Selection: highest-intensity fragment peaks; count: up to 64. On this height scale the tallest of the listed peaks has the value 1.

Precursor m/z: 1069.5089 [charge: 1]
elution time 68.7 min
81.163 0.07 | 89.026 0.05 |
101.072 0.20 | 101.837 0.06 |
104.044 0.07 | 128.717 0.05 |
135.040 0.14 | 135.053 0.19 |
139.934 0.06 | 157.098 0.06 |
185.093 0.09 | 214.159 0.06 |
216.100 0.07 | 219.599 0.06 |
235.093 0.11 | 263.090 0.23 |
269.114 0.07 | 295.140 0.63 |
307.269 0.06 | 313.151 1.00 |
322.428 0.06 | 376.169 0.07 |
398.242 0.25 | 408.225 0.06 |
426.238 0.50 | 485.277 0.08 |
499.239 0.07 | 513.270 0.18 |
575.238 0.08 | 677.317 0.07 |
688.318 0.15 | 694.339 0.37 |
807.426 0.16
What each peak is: 269.114 -> y(2) +SY, 694.339 -> y(6), 807.426 -> y(7) +I, 263.090 -> b(2) +MM, 376.169 -> b(3) +I, 688.318 -> b(6) +PSQ, 677.317 -> y(6)-17, 235.093 -> a(2), 295.140 -> int PSQ-18, 313.151 -> int PSQ, 426.238 -> int IPSQ, 513.270 -> int PSQIS, 101.072 -> immonium Q
Rank 1: MMIPSQISY
Chance of being right: 0.98
Alternative assignments: none
Mods: none
Elemental formula: C47H76N10O14S2
Monoisotopic mass: 1068.4984 Da
Error: +3.0 ppm
Protein: Eukaryotic translation initiation factor 4 gamma 1 (EIF4G1, Q04637)
Position in protein: 88-96

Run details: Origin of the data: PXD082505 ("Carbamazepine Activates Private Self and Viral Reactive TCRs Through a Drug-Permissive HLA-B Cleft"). The sample analysed here came from Homo sapiens. Which protease was used? None; the peptides were measured undigested. MS/MS on Orbitrap Fusion, fragmentation by HCD.